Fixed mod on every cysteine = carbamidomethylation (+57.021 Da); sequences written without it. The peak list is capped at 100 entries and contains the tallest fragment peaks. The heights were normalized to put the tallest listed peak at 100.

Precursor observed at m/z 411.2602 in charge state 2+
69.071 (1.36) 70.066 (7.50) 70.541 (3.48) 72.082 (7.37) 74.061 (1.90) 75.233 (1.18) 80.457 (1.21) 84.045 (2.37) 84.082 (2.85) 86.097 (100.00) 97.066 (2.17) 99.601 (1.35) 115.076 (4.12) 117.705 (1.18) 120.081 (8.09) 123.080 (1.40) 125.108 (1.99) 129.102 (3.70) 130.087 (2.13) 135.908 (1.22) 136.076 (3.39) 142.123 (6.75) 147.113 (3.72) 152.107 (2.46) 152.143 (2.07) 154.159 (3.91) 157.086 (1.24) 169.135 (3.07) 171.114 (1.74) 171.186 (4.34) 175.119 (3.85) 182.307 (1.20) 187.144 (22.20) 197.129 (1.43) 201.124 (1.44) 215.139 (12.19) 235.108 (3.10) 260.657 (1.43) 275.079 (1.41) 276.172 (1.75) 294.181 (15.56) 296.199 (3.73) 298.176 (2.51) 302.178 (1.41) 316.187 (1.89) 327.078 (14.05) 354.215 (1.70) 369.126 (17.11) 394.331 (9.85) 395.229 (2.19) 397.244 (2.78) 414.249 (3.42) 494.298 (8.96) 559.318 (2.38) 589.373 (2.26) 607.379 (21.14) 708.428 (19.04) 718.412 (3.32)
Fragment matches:
- Imm-L/I, 86.097
- a2, 187.144
- y5, 607.379
- y6, 708.428
- y2, 294.181
- b2, 215.139
- y4, 494.298
- Imm-F, 120.081
- Imm-V, 72.082
- y1, 147.113
- y1-18, 129.102
- Imm-K-17, 84.082
- int TLT-18, 298.176
- y5-18, 589.373
- y1-17, 130.087
- Imm-T, 74.061
- int TLT, 316.187
- y2-18, 276.172
- int TV, 201.124
- b2-18, 197.129
Call: LTLTVFK, probability 0.95
Modifications: none
Molecular formula: C40H68N8O10
Calculated monoisotopic mass: 820.5058 Da
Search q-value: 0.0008
From protein: Aconitate hydratase B (acnB, Q9I2V5)
Protein positions: 166-172
Taxon: Pseudomonas aeruginosa
Neutral mass: 820.506 Da
Residues the ladder does not order: T4-V5

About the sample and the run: Organism(s): Pseudomonas aeruginosa BWHPSA046. Experimental condition: strain: PAO1; material: total cell lysate; extract: streptavidin enrichment of desthiobiotin-clicked proteins. For digestion, trypsin was used. Acquired on Q Exactive Plus. The software merged each recognised isotope cluster into one peak at charge 1.